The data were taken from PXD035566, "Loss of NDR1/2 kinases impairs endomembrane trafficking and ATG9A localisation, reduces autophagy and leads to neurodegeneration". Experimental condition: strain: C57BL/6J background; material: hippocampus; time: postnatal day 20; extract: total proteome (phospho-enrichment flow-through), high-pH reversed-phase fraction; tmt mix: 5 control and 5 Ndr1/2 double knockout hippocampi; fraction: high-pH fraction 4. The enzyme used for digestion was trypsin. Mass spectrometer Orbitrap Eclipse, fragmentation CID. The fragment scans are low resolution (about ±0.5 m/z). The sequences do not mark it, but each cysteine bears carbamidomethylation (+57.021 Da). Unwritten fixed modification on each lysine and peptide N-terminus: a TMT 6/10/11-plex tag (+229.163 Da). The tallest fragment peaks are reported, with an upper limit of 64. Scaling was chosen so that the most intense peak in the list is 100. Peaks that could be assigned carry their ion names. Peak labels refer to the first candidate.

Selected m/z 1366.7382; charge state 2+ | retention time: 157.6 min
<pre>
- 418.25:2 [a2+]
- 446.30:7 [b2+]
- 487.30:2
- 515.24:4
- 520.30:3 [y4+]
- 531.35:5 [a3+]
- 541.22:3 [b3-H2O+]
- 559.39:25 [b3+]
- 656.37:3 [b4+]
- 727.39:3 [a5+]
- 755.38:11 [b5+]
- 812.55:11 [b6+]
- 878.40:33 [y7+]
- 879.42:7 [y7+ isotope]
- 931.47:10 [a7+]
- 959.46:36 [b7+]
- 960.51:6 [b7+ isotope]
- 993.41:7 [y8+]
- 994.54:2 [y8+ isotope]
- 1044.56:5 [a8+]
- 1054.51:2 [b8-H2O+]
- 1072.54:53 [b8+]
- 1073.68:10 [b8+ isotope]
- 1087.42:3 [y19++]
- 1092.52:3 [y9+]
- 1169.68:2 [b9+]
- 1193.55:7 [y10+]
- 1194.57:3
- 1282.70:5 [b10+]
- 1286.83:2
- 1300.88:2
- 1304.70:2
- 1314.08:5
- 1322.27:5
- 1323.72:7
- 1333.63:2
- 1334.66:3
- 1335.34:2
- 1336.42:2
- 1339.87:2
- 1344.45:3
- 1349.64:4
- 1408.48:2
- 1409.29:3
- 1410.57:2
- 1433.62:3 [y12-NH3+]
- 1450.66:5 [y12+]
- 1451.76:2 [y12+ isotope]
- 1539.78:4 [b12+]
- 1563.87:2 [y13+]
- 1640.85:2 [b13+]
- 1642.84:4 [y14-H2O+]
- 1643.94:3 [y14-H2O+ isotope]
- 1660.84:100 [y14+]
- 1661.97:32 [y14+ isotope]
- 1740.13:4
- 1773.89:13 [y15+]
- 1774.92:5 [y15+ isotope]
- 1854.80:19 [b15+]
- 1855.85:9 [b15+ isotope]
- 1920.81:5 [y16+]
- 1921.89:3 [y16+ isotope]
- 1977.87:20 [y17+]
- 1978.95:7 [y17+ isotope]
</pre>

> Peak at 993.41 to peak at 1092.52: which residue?
They sit 99.11 apart, and that matches valine (V) (residue mass 99.07).

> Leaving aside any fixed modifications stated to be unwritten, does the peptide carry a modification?
No, none.

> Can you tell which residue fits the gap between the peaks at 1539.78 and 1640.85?
Observed 101.07, residue mass 101.05, matched to threonine (T).

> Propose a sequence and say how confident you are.
DTLPVGFIPIQETVDTQEVVFR
Confidence in the match: almost certain